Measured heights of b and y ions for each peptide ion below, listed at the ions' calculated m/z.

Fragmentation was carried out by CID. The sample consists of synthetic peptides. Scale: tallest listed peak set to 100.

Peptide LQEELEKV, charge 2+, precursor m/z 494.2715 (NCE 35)
242.150 → 35 [b2] | 246.181 → 15 [y2] | 371.193 → 12 [b3] | 373.700 → 2 [y6^2+] |
375.224 → 8 [y3] | 435.732 → 59 [b7^2+] | 437.729 → 11 [y7^2+] | 488.308 → 5 [y4] |
500.235 → 3 [b4] | 613.319 → 7 [b5] | 617.350 → 12 [y5] | 742.362 → 33 [b6] |
746.393 → 100 [y6] | 870.457 → 11 [b7] | 874.452 → 7 [y7]

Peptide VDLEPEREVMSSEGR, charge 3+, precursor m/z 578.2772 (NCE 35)
215.103 → 5 [b2] | 232.140 → 1 [y2] | 328.187 → 4 [b3] | 333.647 → 4 [y6^2+] |
361.183 → 3 [y3] | 420.217 → 1 [b7^2+] | 448.215 → 6 [y4] | 457.229 → 21 [b4] |
484.738 → 8 [b8^2+] | 525.753 → 6 [y9^2+] | 534.272 → 25 [b9^2+] | 535.247 → 25 [y5] |
590.275 → 1 [y10^2+] | 599.792 → 6 [b10^2+] | 638.801 → 100 [y11^2+] | 643.308 → 5 [b11^2+] |
666.288 → 23 [y6] | 683.325 → 2 [b6] | 703.322 → 20 [y12^2+] | 751.346 → 3 [b13^2+] |
759.865 → 50 [y13^2+] | 765.356 → 2 [y7] | 779.856 → 2 [b14^2+] | 817.378 → 13 [y14^2+] |
968.468 → 2 [b8] | 1067.537 → 4 [b9]

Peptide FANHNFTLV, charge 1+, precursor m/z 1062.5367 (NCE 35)
470.215 → 6 [b4] | 584.258 → 17 [b5] | 730.388 → 10 [y6] | 731.326 → 35 [b6] |
832.374 → 30 [b7] | 844.431 → 8 [y7] | 945.458 → 100 [b8]

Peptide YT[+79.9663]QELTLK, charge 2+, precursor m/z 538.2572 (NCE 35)
260.197 → 16 [y2] | 345.085 → 35 [b2] | 361.245 → 78 [y3] | 366.219 → 7 [y6^2+] |
473.143 → 8 [b3] | 474.329 → 53 [y4] | 602.186 → 22 [b4] | 603.371 → 71 [y5] |
715.270 → 17 [b5] | 731.430 → 100 [y6] | 816.318 → 8 [b6] | 912.444 → 27 [y7] |
929.402 → 9 [b7]

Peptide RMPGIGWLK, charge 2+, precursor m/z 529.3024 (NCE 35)
260.197 → 24 [y2] | 288.149 → 13 [b2] | 385.732 → 17 [y7^2+] | 399.708 → 19 [b7^2+] |
442.223 → 10 [b4] | 446.276 → 6 [y3] | 456.250 → 9 [b8^2+] | 503.298 → 16 [y4] |
555.307 → 27 [b5] | 612.329 → 38 [b6] | 616.382 → 2 [y5] | 673.403 → 2 [y6] |
770.456 → 39 [y7] | 798.408 → 98 [b7] | 901.496 → 10 [y8] | 911.492 → 100 [b8]

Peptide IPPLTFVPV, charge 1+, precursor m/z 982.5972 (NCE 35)
308.197 → 3 [b3] | 669.397 → 7 [b6] | 768.465 → 100 [b7] | 865.518 → 1 [b8] |
869.513 → 2 [y8]

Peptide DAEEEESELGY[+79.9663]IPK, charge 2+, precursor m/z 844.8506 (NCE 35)
244.166 → 17 [y2] | 316.114 → 5 [b3] | 357.250 → 41 [y3] | 445.157 → 10 [b4] |
493.733 → 2 [y8^2+] | 558.255 → 4 [y9^2+] | 574.199 → 10 [b5] | 600.279 → 54 [y4] |
622.776 → 4 [y10^2+] | 657.301 → 89 [y5] | 687.297 → 9 [y11^2+] | 703.242 → 29 [b6] |
751.819 → 19 [y12^2+] | 770.385 → 47 [y6] | 787.337 → 25 [y13^2+] | 790.274 → 22 [b7] |
899.427 → 16 [y7] | 919.316 → 58 [b8] | 986.459 → 50 [y8] | 1032.400 → 51 [b9] |
1089.422 → 30 [b10] | 1115.502 → 15 [y9] | 1244.545 → 14 [y10] | 1332.452 → 59 [b11] |
1373.587 → 7 [y11] | 1445.536 → 100 [b12] | 1502.630 → 1 [y12] | 1542.588 → 9 [b13]

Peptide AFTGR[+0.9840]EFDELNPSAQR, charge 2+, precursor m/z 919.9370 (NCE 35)
303.178 → 4 [y2] | 374.215 → 4 [y3] | 461.247 → 3 [y4] | 534.267 → 1 [b5] |
558.299 → 100 [y5] | 663.310 → 2 [b6] | 672.342 → 51 [y6] | 760.360 → 3 [y13^2+] |
785.426 → 16 [y7] | 810.378 → 10 [b7] | 914.469 → 2 [y8] | 1029.496 → 17 [y9] |
1054.448 → 5 [b9] | 1167.532 → 16 [b10] | 1176.564 → 18 [y10] | 1281.575 → 43 [b11] |
1305.607 → 17 [y11] | 1378.627 → 1 [b12] | 1465.659 → 2 [b13] | 1519.714 → 3 [y13] |
1536.697 → 4 [b14] | 1664.755 → 3 [b15]

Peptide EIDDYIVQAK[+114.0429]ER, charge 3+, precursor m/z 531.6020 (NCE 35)
175.119 → 2 [y1] | 243.134 → 3 [b2] | 273.653 → 8 [y3^2+] | 304.162 → 5 [y2] |
309.172 → 32 [y4^2+] | 373.201 → 69 [y5^2+] | 422.735 → 100 [y6^2+] | 473.188 → 1 [b4] |
479.277 → 66 [y7^2+] | 546.299 → 3 [y3] | 560.809 → 51 [y8^2+] | 617.337 → 5 [y4] |
618.323 → 54 [y9^2+] | 636.251 → 11 [b5] | 645.322 → 3 [b10^2+] | 675.836 → 50 [y10^2+] |
709.844 → 1 [b11^2+] | 732.378 → 13 [y11^2+] | 745.395 → 3 [y5] | 749.335 → 2 [b6] |
844.464 → 2 [y6]

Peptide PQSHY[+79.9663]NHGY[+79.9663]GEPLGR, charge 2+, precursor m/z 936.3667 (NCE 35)
442.277 → 9 [y4] | 450.210 → 1 [b4] | 571.320 → 1 [y5] | 628.341 → 3 [y6] |
693.239 → 3 [b5] | 780.295 → 1 [y12^2+] | 807.282 → 3 [b6] | 820.800 → 1 [b13^2+] |
823.811 → 7 [y13^2+] | 871.371 → 2 [y7] | 887.840 → 100 [y14^2+] | 928.392 → 13 [y8] |
944.341 → 1 [b7] | 1065.451 → 4 [y9] | 1179.494 → 3 [y10] | 1244.392 → 2 [b9] |
1422.524 → 2 [y11] | 1430.456 → 6 [b11]

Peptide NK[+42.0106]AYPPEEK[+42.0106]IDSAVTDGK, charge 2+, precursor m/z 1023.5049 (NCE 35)
285.156 → 2 [b2] | 356.193 → 10 [b3] | 420.209 → 2 [y4] | 519.256 → 20 [b4] |
590.314 → 1 [y6] | 677.346 → 3 [y7] | 764.370 → 16 [b13^2+] | 792.373 → 3 [y8] |
842.404 → 2 [b7] | 845.912 → 4 [y15^2+] | 881.431 → 1 [y16^2+] | 905.457 → 2 [y9] |
921.941 → 1 [b16^2+] | 950.452 → 2 [b17^2+] | 966.483 → 2 [y17^2+] | 971.447 → 4 [b8] |
1075.563 → 2 [y10] | 1141.552 → 1 [b9] | 1204.606 → 2 [y11] | 1254.636 → 2 [b10] |
1333.648 → 2 [y12] | 1369.663 → 2 [b11] | 1430.701 → 4 [y13] | 1527.733 → 100 [b13] |
1626.801 → 4 [b14] | 1690.817 → 10 [y15] | 1761.854 → 5 [y16] | 1842.876 → 1 [b16]

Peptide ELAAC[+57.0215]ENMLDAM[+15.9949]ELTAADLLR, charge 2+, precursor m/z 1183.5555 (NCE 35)
385.208 → 1 [b4] | 401.287 → 13 [y3] | 516.314 → 29 [y4] | 545.239 → 2 [b5] |
587.351 → 34 [y5] | 658.388 → 52 [y6] | 674.281 → 6 [b6] | 724.377 → 1 [y13^2+] |
759.436 → 72 [y7] | 788.324 → 4 [b7] | 872.520 → 33 [y8] | 911.440 → 2 [y16^2+] |
919.365 → 12 [b8] | 991.455 → 12 [y17^2+] | 1001.563 → 39 [y9] | 1026.974 → 8 [y18^2+] |
1032.449 → 17 [b9] | 1062.492 → 12 [y19^2+] | 1147.476 → 21 [b10] | 1148.598 → 53 [y10] |
1218.513 → 9 [b11] | 1219.635 → 51 [y11] | 1334.662 → 100 [y12] | 1365.548 → 10 [b12] |
1447.746 → 53 [y13] | 1494.591 → 10 [b13] | 1578.787 → 20 [y14] | 1607.675 → 16 [b14] |
1692.829 → 21 [y15] | 1708.723 → 8 [b15] | 1779.760 → 8 [b16] | 1821.872 → 10 [y16] |
1850.797 → 9 [b17] | 1965.824 → 4 [b18] | 1981.903 → 5 [y17]